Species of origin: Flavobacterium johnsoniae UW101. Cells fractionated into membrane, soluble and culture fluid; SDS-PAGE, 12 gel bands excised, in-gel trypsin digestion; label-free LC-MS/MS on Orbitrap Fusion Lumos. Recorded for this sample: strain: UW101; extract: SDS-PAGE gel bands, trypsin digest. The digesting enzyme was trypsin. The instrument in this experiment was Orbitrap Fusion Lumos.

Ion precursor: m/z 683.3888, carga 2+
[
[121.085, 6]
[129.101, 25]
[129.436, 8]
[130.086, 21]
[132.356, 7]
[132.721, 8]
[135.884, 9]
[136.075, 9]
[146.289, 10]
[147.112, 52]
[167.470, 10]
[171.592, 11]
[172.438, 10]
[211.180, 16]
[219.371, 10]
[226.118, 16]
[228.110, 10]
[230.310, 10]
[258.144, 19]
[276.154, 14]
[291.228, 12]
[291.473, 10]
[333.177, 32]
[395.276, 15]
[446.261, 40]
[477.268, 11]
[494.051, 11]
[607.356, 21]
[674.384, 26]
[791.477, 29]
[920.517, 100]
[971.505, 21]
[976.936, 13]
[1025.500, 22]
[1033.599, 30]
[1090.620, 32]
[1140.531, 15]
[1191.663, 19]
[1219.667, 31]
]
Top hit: (+26.02)-VLRPDIAELGEK (highly likely)
Modifications: an acetaldehyde adduct on the N-terminus
Error: -2.4 ppm
Source protein: Membrane protein insertase YidC (yidC, A5FHA5)
Location: 415-426
Species: Flavobacterium johnsoniae
Neutral mass: 1364.763 Da
Stretches of unproven order: V1-R3, P4-D5, I6-A7
Fragment matches:
y1-H2O 129.101
y1-NH3 130.086
y1 147.112
a2 211.180
y2-H2O 258.144
y2 276.154
y3 333.177
b3 395.276
y4 446.261
b5 607.356
parent-H2O^2 674.384
b7 791.477
b8 920.517
y9 971.505
b9 1033.599
b10 1090.620
b11 1219.667